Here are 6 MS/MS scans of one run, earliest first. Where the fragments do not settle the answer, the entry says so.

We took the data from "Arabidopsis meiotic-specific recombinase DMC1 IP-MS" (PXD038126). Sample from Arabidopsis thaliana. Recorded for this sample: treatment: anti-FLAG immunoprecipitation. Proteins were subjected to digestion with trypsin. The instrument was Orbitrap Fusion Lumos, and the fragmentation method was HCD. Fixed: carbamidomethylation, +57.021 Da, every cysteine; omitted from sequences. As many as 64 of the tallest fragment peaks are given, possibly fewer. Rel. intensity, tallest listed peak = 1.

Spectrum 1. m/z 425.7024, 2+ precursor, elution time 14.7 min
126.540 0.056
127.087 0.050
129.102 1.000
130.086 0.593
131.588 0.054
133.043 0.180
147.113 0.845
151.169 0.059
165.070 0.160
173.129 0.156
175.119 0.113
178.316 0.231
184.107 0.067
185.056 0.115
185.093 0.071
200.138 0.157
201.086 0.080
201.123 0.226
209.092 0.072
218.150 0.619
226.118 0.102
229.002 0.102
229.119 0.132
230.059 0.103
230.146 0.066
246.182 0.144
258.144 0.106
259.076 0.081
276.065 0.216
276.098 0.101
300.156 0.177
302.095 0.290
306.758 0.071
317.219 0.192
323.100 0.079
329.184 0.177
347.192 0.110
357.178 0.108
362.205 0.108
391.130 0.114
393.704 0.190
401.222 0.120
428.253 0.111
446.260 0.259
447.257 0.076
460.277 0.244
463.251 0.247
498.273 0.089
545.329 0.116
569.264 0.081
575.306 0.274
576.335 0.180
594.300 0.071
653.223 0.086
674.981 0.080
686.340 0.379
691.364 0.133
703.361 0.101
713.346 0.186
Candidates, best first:
- M(ox)QEDIAK (confidence 85%)
- another sequence or form (confidence 15%)
Theoretical neutral mass: 849.3902 Da
Mass error: +0.0 ppm
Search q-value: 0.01
Precursor neutral mass: 849.390 Da
Matched peaks: y1 (147.113), y2 (218.150), y4 (446.260), y5 (575.306), y6 (703.361), b2 (276.098), y1-H2O (129.102), y1-NH3 (130.086), y2-H2O (200.138), y2-NH3 (201.123), y4-H2O (428.253), y6-NH3 (686.340), b2-NH3 (259.076), prec-CH4SO^2 (393.704), int DIA (300.156)

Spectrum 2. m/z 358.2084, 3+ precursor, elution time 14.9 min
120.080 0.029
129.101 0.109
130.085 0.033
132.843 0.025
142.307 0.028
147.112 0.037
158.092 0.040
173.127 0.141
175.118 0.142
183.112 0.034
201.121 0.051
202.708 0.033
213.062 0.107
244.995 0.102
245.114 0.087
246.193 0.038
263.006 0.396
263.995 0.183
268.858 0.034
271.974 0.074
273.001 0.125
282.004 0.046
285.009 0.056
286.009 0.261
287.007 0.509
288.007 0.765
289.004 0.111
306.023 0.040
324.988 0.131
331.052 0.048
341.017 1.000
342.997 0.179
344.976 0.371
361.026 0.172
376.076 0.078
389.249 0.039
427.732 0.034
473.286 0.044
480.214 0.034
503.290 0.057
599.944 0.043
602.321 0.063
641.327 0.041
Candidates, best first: no peptide assigned
Precursor neutral mass: 1071.603 Da

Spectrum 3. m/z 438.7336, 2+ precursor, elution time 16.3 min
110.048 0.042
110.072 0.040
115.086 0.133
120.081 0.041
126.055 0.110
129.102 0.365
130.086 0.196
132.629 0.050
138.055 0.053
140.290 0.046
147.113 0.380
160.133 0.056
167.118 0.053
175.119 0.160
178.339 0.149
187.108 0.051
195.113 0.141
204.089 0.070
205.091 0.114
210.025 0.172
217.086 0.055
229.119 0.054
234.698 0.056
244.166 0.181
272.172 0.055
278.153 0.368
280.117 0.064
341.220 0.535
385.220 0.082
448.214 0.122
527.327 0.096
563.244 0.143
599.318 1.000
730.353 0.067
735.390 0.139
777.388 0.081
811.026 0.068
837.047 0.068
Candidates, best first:
- VERVDMK (confidence 75%)
- another sequence or form (confidence 25%)
Precursor neutral mass: 875.453 Da
Matched peaks: y1 (147.113), y2 (278.153), y6 (777.388), b2 (229.119), b3 (385.220), b5 (599.318), b6 (730.353), y1-H2O (129.102), y1-NH3 (130.086)

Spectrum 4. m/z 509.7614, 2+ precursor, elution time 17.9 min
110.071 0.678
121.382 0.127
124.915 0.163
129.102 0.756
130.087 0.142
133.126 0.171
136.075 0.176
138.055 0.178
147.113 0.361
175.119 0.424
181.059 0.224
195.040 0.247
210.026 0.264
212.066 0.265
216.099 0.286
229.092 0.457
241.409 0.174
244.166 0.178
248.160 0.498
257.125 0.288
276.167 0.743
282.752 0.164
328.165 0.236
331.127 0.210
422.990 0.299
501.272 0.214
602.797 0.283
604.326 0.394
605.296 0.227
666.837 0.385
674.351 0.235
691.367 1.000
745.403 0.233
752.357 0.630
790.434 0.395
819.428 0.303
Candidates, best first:
- NNVSGDAITK (confidence 95%)
Theoretical neutral mass: 1017.5091 Da
Mass error: -0.8 ppm
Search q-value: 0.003
Precursor neutral mass: 1017.508 Da
Matched peaks: y1 (147.113), y2 (248.160), y6 (604.326), y7 (691.367), y8 (790.434), b2 (229.092), b3 (328.165), y1-H2O (129.102), y1-NH3 (130.087), b2-NH3 (212.066), int SGDA (331.127)

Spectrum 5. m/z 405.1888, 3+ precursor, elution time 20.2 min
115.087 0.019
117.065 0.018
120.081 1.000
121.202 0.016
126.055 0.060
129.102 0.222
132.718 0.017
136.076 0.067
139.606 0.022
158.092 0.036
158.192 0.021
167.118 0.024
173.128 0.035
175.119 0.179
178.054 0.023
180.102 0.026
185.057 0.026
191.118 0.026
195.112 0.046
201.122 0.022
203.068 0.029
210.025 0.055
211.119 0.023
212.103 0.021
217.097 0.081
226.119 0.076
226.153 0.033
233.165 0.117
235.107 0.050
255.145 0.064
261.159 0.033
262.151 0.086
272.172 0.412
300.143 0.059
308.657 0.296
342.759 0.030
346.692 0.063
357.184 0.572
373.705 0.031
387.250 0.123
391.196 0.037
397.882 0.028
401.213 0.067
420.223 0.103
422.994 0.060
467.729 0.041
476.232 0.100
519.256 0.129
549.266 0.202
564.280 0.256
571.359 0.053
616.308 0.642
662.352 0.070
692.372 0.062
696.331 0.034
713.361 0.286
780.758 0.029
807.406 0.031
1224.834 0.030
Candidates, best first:
- FDSGDKYEPR (confidence 98%)
Theoretical neutral mass: 1212.5411 Da
Mass error: +2.8 ppm
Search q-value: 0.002
Precursor neutral mass: 1212.545 Da
Matched peaks: y1 (175.119), y2 (272.172), y3 (401.213), y4 (564.280), y5 (692.372), y5^2 (346.692), y6 (807.406), y8^2 (476.232), y1-NH3 (158.092), y2-NH3 (255.145), a2 (235.107), immonium F (120.081), immonium Y (136.076)

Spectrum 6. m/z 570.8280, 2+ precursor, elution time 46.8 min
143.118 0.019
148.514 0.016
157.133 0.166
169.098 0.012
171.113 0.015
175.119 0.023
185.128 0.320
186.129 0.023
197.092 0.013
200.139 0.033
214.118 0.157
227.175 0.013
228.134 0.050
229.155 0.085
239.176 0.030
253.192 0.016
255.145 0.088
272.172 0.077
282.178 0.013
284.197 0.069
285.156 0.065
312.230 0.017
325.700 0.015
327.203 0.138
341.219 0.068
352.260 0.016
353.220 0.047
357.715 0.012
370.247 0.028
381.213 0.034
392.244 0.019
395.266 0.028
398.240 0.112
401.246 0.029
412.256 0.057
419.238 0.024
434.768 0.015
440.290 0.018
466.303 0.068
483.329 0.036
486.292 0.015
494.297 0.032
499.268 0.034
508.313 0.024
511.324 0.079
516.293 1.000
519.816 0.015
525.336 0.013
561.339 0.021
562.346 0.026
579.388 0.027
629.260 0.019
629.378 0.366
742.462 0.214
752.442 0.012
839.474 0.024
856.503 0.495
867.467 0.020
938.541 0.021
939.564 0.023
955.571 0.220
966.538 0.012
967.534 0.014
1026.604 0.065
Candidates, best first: unknown
Precursor neutral mass: 1139.641 Da
Some peaks fit a peptide that may have been co-isolated: LAVNLIPFPR, charge 2, m/z 570.35; its peaks: y1 (175.119), b2 (185.128), y2 (272.172), b3 (284.197), b4 (398.240), y3 (419.238), b5 (511.324), y4 (516.293), y5 (629.378), y6 (742.462), y7 (856.503), y8 (955.571), y9 (1026.604)